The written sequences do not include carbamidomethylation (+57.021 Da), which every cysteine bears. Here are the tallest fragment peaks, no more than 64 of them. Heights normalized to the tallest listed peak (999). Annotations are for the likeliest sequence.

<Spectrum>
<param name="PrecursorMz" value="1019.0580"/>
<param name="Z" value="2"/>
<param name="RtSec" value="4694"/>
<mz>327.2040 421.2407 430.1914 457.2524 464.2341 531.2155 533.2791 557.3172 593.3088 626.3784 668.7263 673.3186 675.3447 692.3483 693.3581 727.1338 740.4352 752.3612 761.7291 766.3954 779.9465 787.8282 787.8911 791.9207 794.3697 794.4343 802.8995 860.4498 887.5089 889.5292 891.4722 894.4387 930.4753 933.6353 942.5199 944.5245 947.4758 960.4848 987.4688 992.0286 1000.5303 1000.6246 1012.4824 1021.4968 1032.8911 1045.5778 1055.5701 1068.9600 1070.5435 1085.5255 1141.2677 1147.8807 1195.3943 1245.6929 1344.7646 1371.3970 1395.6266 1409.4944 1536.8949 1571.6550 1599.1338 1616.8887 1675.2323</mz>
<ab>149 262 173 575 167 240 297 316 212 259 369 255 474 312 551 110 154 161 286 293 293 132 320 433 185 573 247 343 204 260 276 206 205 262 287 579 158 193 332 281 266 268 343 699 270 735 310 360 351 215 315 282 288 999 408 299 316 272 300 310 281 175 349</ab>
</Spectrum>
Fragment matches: 457.2524 -> y5, 740.4352 -> y8 +ALV, 887.5089 -> y9 +F, 944.5245 -> y10 +G, 1045.5778 -> y11 +T, 1245.6929 -> y13 +SL, 1344.7646 -> y14 +V, 1616.8887 -> y17 +NSA, 421.2407 -> b4, 693.3581 -> b7 +NSA, 675.3447 -> b7-18, 327.2040 -> int(IVN)
Plausible peptides:
  [-17.0265]-QPIVNSAVSLTGFALVGGPAR: 0.90
Formula: C92H149N25O27; Precursor error: -2.0 ppm; Intensity explained: 27%; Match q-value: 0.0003; Residues whose order the peaks leave open: Q1-V4, N5-A7, S9-L10, A14-V16, G17-R21

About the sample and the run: organism=Arabidopsis thaliana. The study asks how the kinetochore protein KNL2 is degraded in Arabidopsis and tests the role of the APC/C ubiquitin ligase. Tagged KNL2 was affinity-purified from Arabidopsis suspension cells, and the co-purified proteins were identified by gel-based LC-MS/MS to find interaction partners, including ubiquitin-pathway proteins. The sample: extract: IgG bead affinity purification, in-gel tryptic digest. The proteins had been digested by trypsin. The experiment used maXis as its mass spectrometer.